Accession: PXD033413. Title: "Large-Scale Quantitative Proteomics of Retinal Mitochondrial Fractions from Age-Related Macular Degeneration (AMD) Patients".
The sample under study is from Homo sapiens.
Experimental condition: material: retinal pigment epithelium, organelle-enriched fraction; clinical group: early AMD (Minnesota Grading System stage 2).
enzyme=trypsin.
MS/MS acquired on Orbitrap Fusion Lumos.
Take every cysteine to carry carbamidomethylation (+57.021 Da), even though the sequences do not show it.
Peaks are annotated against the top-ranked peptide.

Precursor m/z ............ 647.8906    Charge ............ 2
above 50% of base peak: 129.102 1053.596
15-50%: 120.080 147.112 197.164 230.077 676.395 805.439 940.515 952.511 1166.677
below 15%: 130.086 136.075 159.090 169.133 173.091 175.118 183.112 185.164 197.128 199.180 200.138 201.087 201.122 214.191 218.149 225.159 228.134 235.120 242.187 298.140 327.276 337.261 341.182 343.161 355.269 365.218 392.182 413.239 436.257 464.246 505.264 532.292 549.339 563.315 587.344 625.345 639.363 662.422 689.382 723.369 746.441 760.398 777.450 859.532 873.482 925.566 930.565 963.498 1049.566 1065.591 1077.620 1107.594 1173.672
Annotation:
y1 +K	147.112
y2 +A	218.149
y3 +F	365.218
y4 +A	436.257
y5 +L	549.339
y6 +I	662.422
y7 +D	777.450
y8 +Y	940.515
y9 +L	1053.596
y10 +I	1166.677
b2 +KI	242.187
b3 +L	355.269
b6 +YDI	746.441
b7 +L	859.532
b8 +A	930.565
b9 +F	1077.620
y1-H2O	129.102
y1-NH3	130.086
y2-H2O	200.138
y2-NH3	201.122
b2-NH3	225.159
b3-H2O	337.261
a2	214.191
a3	327.276
internal-LYD	392.182
internal-DILA	413.239
internal-ILYD	505.264
F immonium	120.080
Y immonium	136.075
Possible sequences:
#1 KILYDILAFAK, probability 99%
Chemical formula: C64H103N13O15 | Precursor error: -2.3 ppm | Explained intensity: 56% | Backbone bonds with an ion: 10 of 10 | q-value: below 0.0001 | Precursor neutral mass: 1293.767 Da | Order not fixed by the main ion series: none